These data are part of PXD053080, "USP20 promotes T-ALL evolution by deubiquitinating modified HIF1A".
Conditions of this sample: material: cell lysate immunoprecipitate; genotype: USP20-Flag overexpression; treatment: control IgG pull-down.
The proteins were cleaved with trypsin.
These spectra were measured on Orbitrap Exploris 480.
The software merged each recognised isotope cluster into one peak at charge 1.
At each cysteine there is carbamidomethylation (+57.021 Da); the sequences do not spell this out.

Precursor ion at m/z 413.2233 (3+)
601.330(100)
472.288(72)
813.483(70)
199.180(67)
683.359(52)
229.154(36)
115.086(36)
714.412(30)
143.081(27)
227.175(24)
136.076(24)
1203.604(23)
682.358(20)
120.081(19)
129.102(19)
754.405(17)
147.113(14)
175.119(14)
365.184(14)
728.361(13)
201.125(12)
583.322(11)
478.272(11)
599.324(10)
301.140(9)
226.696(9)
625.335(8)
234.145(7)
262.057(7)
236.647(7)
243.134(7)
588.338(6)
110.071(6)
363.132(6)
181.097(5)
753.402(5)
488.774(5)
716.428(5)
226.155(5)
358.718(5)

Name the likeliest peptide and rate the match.
NFYPKDINVK
ID confidence: 99%
Runners-up: none in contention

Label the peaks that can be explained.
m/z 120.081: imm. F
m/z 129.102: y(1)-H2O
m/z 136.076: imm. Y
m/z 147.113: y(1)
m/z 229.154: y(2)-NH3
m/z 358.718: y(6)++
m/z 488.774: y(8)++
m/z 588.338: y(5)
m/z 716.428: y(6)
m/z 813.483: y(7)

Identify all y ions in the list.
y1, y5, y6, y7 and y8.

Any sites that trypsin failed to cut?
Yes, 1: after K5.

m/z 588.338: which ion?
m/z 588.338 is assigned as y(5), that is, the last 5 residues (DINVK), charge 1+.